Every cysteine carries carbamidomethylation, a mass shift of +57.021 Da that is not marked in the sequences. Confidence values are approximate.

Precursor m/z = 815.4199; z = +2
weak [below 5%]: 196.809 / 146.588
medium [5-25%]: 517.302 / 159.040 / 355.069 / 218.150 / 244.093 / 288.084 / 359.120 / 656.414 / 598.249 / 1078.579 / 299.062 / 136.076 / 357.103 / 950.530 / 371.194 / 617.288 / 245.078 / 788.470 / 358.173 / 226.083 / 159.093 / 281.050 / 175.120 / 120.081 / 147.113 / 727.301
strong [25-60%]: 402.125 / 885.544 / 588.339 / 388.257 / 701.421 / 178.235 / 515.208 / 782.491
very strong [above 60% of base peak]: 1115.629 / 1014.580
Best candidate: [+43.0058]-DENLTEALLAEGLAK
Chance of being right: 0.90
Alternative assignments: none in contention
Mods: carbamylation on the N-terminus | Intensity explained: 72% | Cleavages seen: 12 of 14 | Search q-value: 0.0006 | Organism: Trichoplusia ni | Neutral mass: 1628.825 Da
Marked peaks: 147.11 is y1; 159.04 is b1; 218.15 is y2; 226.08 is internal EN-H2O; 244.09 is internal EN; 288.08 is b2; 371.19 is internal LAEG; 388.26 is y4; 402.13 is b3; 515.21 is b4; 517.30 is y5; 588.34 is y6; 598.25 is b5-H2O; 701.42 is y7; 727.30 is b6-H2O; 885.54 is y9; 1014.58 is y10; 1115.63 is y11

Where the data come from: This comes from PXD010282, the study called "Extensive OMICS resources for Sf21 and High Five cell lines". The study's record names Spodoptera frugiperda and Trichoplusia ni. The proteins underwent trypsin digestion. Processing: isotope clusters collapsed and converted to charge 1; other peaks left as measured.